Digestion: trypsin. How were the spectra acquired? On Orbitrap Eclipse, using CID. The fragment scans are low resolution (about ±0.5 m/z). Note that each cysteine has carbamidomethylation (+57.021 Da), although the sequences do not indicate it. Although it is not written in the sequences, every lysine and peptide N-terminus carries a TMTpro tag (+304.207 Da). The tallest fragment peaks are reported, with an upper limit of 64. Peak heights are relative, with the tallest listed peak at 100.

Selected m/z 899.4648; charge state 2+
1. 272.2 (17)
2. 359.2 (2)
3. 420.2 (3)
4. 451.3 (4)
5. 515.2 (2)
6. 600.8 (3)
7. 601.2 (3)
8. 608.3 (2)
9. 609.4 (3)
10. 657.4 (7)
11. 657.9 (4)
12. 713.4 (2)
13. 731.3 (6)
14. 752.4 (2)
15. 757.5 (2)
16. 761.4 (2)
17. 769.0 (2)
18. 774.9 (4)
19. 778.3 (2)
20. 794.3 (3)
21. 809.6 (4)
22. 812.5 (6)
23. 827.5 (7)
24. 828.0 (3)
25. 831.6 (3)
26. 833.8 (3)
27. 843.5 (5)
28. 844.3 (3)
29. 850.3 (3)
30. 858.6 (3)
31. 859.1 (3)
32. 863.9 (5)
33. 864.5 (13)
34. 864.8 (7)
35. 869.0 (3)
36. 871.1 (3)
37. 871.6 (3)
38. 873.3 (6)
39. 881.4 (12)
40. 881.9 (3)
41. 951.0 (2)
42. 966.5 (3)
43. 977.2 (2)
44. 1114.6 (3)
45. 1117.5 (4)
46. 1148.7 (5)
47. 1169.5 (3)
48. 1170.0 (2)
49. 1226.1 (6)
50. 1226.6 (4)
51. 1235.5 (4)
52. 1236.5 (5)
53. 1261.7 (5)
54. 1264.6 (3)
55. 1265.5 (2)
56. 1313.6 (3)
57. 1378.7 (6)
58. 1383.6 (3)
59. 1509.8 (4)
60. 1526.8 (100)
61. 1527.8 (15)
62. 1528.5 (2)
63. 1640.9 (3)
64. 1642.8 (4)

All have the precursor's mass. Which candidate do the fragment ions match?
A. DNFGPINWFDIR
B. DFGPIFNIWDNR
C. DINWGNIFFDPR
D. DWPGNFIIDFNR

C; DINWGNIFFDPR. b and y ion matches: 5 for A, 3 for B, 8 for C and 3 for D.

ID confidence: 0.98
Assignments: 1526.8 (b10) | 272.2 (y2) | 1527.8 (b10 M+1) | 1378.7 (y11) | 1117.5 (b7) | 1509.8 (b10-NH3) | 420.2 (b1) | 1264.6 (b8)